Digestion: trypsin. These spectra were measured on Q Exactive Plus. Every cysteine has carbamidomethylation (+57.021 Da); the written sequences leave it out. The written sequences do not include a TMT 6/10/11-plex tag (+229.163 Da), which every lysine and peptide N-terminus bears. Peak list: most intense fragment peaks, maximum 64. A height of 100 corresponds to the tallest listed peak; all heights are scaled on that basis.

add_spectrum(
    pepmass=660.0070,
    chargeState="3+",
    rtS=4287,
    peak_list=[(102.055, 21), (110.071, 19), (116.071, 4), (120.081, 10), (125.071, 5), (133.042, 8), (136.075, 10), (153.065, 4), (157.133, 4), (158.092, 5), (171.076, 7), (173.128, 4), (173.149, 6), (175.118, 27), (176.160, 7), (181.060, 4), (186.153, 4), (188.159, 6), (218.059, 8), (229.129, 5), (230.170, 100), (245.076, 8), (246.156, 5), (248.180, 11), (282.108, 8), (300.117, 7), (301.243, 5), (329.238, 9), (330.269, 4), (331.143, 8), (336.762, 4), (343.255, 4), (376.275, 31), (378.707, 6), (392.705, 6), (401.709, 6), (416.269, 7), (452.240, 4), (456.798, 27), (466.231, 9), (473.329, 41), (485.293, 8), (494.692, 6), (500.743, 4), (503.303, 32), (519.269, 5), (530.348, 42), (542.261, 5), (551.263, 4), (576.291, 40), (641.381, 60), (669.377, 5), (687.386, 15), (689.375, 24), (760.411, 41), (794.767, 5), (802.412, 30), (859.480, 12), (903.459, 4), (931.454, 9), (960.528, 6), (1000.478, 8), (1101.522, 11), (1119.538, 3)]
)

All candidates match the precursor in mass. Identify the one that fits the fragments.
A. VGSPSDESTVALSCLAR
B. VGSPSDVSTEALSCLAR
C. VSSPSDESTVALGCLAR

C - VSSPSDESTVALGCLAR. Totals of matched b and y ions: 4 for A, 4 for B and 15 for C.

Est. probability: 0.99
Fragment matches: 230.170 [tag ion]; 760.411 [y7]; 576.291 [y5]; 503.303 [b3]; 802.412 [b6]; 175.118 [y1]; 689.375 [y6]; 102.055 [immonium E]; 687.386 [b5]; 859.480 [y8]; 1101.522 [b9-H2O]; 931.454 [b7]; 329.238 [b1]; 1000.478 [b8-H2O]; 485.293 [b3-H2O]; 133.042 [immonium C(cam)]; 331.143 [internal LGC]; 282.108 [internal PSD-H2O]; 416.269 [b2]; 300.117 [internal PSD]; 960.528 [y9]; 301.243 [a1]; 158.092 [y1-NH3]; 669.377 [b5-H2O]; 229.129 [y2-NH3]; 246.156 [y2]; 519.269 [y4]; 903.459 [a7]; 1119.538 [b9]